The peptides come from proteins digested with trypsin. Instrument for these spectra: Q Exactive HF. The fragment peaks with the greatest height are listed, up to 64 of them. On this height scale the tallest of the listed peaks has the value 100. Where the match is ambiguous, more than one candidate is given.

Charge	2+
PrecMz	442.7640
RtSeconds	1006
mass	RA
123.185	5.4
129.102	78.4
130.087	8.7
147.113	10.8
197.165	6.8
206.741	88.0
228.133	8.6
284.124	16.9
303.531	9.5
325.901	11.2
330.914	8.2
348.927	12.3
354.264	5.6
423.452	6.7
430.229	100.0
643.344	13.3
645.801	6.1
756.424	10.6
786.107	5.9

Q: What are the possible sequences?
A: KLNVPGEK [very strong]

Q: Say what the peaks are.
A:
129.10	y_1-H2O
130.09	y_1-NH3
147.11	y_1
284.12	int(PGE)
430.23	y_4
643.34	y_6
756.42	y_7

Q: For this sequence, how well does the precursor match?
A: That is an error of +0.8 ppm, since the calculated m/z is 442.7636.

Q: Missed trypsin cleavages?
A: The missed-cleavage count is 1, with no cut after K1.

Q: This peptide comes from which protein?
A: Thioredoxin reductase (PF1422, Q8U108), residues 163 to 170; number of other genes with the same peptide: 1.